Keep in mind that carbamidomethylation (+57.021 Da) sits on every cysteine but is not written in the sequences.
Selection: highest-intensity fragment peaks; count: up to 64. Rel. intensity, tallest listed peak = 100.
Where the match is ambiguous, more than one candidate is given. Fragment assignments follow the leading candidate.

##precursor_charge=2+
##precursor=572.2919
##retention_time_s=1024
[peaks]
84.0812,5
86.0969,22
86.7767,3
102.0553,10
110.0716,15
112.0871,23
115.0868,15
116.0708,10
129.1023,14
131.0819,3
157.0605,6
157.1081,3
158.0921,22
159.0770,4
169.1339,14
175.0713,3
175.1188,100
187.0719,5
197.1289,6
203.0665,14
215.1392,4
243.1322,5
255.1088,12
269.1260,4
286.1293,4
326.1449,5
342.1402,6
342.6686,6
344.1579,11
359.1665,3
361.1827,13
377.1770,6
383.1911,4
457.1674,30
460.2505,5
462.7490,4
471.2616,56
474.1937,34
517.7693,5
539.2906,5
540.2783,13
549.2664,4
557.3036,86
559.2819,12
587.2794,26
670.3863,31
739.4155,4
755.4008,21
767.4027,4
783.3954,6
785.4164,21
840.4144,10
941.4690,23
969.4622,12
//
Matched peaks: 175.1188: y(1) | 361.1827: y(3) | 460.2505: y(4) | 557.3036: y(5) | 670.3863: y(6) | 785.4164: y(7) | 471.2616: y(8)(2+) | 203.0665: b(2) | 359.1665: b(3) | 474.1937: b(4) | 587.2794: b(5) | 342.6686: b(6)(2+) | 783.3954: b(7) | 840.4144: b(8) | 969.4622: b(9) | 157.1081: y(1)-H2O | 158.0921: y(1)-NH3 | 344.1579: y(3)-NH3 | 539.2906: y(5)-H2O | 540.2783: y(5)-NH3 | 767.4027: y(7)-H2O | 462.7490: y(8)-NH3(2+) | 342.1402: b(3)-NH3 | 457.1674: b(4)-NH3 | 175.0713: a(2) | 559.2819: a(5) | 755.4008: a(7) | 941.4690: a(9) | 159.0770: GE-CO internal | 169.1339: PV-CO internal | 187.0719: GE internal | 197.1289: PV internal | 383.1911: PVGE internal | 86.0969: imm L/I | 102.0553: imm E | 112.0871: imm R-NH3
Top hit: SDRDIPVGER
How sure: near certain, 99%
Other candidates: n/a
Mods: none; Share of listed intensity explained: 84%; Cleavages seen: 8 of 9; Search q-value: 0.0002; Protein match: CTP synthase (pyrG, N0B6W3); Residues: 211-220; Observed mass: 1142.569 Da; Stretches of unproven order: S1-D2

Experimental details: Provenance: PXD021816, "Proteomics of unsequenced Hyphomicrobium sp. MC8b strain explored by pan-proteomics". Sample from Hyphomicrobium sp. MC8b. Sample details: strain: MC8b; material: cells; medium: mineral minimal medium; time: exponential phase; genome: PRJEB40967. The proteins were cleaved with trypsin. Measured on Q Exactive HF.